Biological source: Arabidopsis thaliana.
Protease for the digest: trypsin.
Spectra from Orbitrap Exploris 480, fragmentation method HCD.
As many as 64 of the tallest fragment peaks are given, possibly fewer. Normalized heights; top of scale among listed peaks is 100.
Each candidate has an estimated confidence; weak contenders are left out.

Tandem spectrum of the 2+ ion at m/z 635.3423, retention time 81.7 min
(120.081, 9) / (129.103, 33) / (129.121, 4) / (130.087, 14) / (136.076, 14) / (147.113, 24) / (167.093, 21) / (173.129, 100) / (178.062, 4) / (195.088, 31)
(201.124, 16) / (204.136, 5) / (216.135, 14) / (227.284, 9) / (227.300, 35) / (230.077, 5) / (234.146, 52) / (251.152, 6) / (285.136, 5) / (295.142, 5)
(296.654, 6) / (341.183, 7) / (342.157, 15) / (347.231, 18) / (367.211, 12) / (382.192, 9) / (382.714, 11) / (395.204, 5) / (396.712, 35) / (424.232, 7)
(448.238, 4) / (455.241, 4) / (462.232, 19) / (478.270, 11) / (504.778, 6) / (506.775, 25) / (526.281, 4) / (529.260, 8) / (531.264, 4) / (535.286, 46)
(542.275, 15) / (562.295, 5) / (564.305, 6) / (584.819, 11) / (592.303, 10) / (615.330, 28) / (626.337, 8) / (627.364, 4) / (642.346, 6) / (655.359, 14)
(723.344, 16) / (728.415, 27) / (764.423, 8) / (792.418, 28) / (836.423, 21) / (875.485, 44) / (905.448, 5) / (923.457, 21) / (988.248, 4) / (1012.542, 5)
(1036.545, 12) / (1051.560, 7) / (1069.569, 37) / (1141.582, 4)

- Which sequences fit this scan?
  TVGHFIHMLSK
Probability correct: 0.99

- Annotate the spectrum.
  147.11 [y1]; 234.15 [y2]; 347.23 [y3]; 478.27 [y4]; 615.33 [y5]; 728.42 [y6]; 875.49 [y7]; 1012.54 [y8]; 506.78 [y8 2+]; 1069.57 [y9]; 535.29 [y9 2+]; 584.82 [y10 2+]; 201.12 [b2]; 395.20 [b4]; 542.28 [b5]; 655.36 [b6]; 792.42 [b7]; 396.71 [b7 2+]; 923.46 [b8]; 462.23 [b8 2+]; 1036.55 [b9]; 562.30 [b10 2+]; 129.10 [y1-H2O]; 130.09 [y1-NH3]; 216.14 [y2-H2O]; 1051.56 [y9-H2O]; 526.28 [y9-H2O 2+]; 905.45 [b8-H2O]; 173.13 [a2]; 367.21 [a4]; 627.36 [a6]; 764.42 [a7]; 626.34 [precursor-H2O 2+]; 167.09 [int. GH-CO]; 195.09 [int. GH]; 251.15 [int. IH]; 285.14 [int. HF]; 342.16 [int. GHF]; 382.19 [int. IHM]; 455.24 [int. GHFI]; 529.26 [int. FIHM]; 120.08 [imm. F]

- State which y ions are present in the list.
  y1, y2, y3, y4, y5, y6, y7, y8, y9 and y10.